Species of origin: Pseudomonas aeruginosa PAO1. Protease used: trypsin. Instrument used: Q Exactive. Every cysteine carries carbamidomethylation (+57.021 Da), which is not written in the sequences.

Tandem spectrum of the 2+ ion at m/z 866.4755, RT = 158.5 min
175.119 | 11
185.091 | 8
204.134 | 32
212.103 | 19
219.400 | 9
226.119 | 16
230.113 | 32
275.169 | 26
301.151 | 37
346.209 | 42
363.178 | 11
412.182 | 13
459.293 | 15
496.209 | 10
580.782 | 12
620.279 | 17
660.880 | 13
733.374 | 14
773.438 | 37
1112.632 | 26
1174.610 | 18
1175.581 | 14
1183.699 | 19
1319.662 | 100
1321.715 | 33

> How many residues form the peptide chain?
17 residues.

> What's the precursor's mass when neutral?
Multiplying (m/z − 1.00728) by 2 gives a neutral mass of 1730.936 Da.

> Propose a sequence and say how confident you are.
ADPQHAGELLQLLAAGK
P(correct): 0.99

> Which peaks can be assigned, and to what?
y2 204.134
y3 275.169
y4 346.209
internal PQH 363.178
b4 412.182
y5 459.293
b11²⁺ 580.782
b6 620.279
y13²⁺ 660.880
y15²⁺ 773.438
y12 1183.699

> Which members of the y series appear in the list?
y2, y3, y4, y5, y12, y13 and y15.

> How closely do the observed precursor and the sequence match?
The theoretical value, m/z 866.4730, yields a relative error of +2.8 ppm.

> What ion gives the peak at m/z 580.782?
Ion: b11²⁺. m/z: 580.782. Corresponds to the first 11 residues (ADPQHAGELLQ), charge 2+.